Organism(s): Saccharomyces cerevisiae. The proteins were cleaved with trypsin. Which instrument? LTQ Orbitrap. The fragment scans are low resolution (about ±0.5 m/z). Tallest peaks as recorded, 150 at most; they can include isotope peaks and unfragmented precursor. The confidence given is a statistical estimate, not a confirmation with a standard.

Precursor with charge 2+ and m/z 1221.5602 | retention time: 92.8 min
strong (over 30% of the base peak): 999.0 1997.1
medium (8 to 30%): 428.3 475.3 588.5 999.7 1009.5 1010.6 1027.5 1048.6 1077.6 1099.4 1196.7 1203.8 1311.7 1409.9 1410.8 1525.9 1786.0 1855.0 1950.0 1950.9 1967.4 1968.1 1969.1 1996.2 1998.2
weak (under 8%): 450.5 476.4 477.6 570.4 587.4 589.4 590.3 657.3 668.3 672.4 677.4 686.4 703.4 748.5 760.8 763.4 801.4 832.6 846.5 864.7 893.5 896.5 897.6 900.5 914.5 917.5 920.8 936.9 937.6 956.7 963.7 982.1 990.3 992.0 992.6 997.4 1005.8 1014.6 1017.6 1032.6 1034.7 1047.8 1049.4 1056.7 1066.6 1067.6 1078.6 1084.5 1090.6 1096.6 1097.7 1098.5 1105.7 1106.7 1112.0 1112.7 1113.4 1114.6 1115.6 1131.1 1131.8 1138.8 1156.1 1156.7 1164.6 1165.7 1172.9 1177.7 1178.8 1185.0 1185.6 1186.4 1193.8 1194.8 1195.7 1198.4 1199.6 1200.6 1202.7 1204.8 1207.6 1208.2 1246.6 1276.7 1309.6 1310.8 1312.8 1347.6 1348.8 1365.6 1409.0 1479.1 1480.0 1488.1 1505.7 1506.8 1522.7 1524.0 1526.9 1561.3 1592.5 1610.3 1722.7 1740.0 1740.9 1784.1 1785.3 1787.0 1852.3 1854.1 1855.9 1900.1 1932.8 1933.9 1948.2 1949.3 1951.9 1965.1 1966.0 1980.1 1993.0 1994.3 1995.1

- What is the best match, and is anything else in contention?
  #1 NMTVPNPYDVDLNMEDIPAC(+57.02)K(+6.02) [99%]

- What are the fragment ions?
  y10 1196.7, y11 1311.7, y12 1410.8, y13 1525.9, y15 1786.0, y15(2+) 893.5, y16 1900.1, y17 1997.1, y17(2+) 999.0, y18(2+) 1048.6, y19(2+) 1099.4, y20(2+) 1164.6, b10 1131.8, b4-H2O 428.3, y11 13C 1312.8, y13 13C 1526.9, y15 13C 1787.0, y17 13C 1998.2

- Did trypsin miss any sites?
  The peptide contains none.